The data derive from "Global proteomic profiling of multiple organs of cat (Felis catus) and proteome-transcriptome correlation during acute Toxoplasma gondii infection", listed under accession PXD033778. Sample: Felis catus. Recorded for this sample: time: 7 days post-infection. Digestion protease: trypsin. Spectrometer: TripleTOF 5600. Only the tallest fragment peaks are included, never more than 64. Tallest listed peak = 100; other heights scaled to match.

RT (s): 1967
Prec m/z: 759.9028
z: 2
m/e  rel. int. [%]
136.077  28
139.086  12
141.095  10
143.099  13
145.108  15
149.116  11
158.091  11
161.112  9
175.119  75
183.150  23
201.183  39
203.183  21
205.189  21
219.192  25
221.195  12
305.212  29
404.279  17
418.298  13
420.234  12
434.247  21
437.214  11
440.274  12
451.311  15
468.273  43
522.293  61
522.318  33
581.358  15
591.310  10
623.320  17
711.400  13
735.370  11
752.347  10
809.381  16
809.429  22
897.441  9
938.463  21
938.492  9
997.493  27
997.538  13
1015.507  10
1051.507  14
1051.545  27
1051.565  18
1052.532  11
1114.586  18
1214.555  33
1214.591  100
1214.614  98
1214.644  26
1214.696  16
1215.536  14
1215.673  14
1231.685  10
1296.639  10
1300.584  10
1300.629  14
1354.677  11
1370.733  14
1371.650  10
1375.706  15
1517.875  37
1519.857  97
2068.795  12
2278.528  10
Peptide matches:
#1 [+304.2054]-YLETADYAIR - near certain, 99%
Modified residues: an iTRAQ 8-plex tag on the N-terminus
Calculated mass: 1517.8033 Da
Bonds covered: 5 of 9
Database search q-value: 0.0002
Precursor neutral mass: 1517.791 Da
Order not fixed by the main ion series: T4-D6, Y7-I9
Ion assignments: 175.119: y1, 522.293: y4, 468.273: b1, 305.212: tag ion, 136.077: immonium Y, 1051.545: y9, 809.429: y7, 938.463: y8, 581.358: b2, 440.274: a1, 158.091: y1-NH3